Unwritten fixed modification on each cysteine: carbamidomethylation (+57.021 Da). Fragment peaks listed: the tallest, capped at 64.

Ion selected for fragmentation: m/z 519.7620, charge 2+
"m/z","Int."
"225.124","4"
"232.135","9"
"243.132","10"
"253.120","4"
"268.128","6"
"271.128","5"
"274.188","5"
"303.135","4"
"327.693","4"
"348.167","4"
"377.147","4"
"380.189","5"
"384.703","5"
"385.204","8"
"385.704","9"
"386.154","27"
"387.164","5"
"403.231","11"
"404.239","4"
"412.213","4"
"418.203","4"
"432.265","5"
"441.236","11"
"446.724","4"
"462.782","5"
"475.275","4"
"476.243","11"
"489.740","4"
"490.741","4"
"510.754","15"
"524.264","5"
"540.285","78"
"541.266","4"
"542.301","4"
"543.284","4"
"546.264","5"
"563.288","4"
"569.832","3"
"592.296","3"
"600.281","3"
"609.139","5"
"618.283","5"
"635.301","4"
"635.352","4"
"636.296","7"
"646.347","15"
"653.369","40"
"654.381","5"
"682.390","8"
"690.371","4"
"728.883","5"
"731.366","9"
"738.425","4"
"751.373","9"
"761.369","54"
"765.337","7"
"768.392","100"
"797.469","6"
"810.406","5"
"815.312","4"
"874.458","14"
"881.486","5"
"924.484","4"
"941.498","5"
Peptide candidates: {"(ac)-DIDIHEVR": 0.65, "anything else": 0.35}
Measured neutral mass: 1037.509 Da
Explained peaks:
243.132 → a2
253.120 → b2-18
271.128 → b2
274.188 → y2
380.189 → int(IHE)
384.703 → y6(2+)
386.154 → b3
403.231 → y3
510.754 → p-18(2+)
540.285 → y4
618.283 → b5-18
635.352 → y5-18
636.296 → b5
653.369 → y5
751.373 → y6-17
765.337 → b6
768.392 → y6
881.486 → y7

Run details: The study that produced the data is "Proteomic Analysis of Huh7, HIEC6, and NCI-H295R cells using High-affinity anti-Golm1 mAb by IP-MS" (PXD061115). Sample origin: Homo sapiens. Recorded for this sample: strain: HIEC-6; treatment: control IgG pull-down; extract: immunoprecipitation. Protein digestion was performed with trypsin. The spectra were recorded on Bruker Daltonics timsTOF series.